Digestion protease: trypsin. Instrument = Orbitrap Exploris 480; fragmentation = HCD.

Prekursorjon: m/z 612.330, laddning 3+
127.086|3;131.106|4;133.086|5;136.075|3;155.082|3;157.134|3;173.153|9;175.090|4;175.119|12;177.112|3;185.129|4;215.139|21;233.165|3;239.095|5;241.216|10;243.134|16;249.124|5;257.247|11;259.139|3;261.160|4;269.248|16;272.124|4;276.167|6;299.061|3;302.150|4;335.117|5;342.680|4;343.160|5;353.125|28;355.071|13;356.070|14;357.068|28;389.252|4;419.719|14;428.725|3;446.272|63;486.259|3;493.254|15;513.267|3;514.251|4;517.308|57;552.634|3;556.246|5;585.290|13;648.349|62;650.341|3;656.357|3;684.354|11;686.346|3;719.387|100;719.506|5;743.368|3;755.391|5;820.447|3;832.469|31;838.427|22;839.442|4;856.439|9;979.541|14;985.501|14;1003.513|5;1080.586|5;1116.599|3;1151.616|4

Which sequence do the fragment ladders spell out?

Precursor m/z = 612.330, charge = 3+, neutral mass = 1833.968 Da.

y series, read from the C-terminus, starting from water plus a proton (19.018):
y1 175.119: +156.101 = R
y2 276.167: +101.048 = T
y3 389.252: +113.085 = L/I
y4 446.272: +57.020 = G
y5 517.308: +71.036 = A
y6 648.349: +131.041 = M
y7 719.387: +71.038 = A
y8 832.469: +113.082 = L/I
y9 979.541: +147.072 = F
y10 1080.586: +101.045 = T
y11 1151.616: +71.030 = A
Remainder from the last y ion to MH+: 683.36 = a stretch of undetermined residues

b series, read from the N-terminus, beginning at a proton (1.007):
b2 243.134: +242.127 = a gap consistent with E + L/I, or K + N
b? 514.251: +271.117 = a gap consistent with D + R
b? 585.290: +71.039 = A
b? 684.354: +99.064 = V
b? 755.391: +71.037 = A
b? 856.439: +101.048 = T
b? 1003.513: +147.074 = F
b? 1116.599: +113.086 = L/I

Combined: {242.127}{271.117}AVATFLAMAGLTR. These steps give only the mass of each gap. Leu and Ile weigh the same, so both are written L.

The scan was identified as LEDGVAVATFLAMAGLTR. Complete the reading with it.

242.127 Da is LE, whose residues add up to 242.127.
271.117 Da is DGV, whose residues add up to 271.117.
Its calculated mass is 1833.966 Da, and the precursor gives 1833.968.

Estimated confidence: 99%
Peak annotations: 719.387: y7; 446.272: y4; 648.349: y6; 517.308: y5; 832.469: y8; 838.427: b9-H2O; 215.139: a2; 243.134: b2; 979.541: y9; 985.501: b10-H2O; 585.290: b6; 175.119: y1; 684.354: b7; 856.439: b9; 276.167: y2; 755.391: b8; 1080.586: y10; 343.160: internal DGVA; 1003.513: b10; 249.124: internal TF; 389.252: y3; 514.251: b5; 185.129: internal LA; 1151.616: y11; 272.124: internal DGV; 261.160: internal FL; 259.139: y2-NH3; 157.134: internal LA-CO; 233.165: internal FL-CO; 486.259: a5; 656.357: a7; 1116.599: b11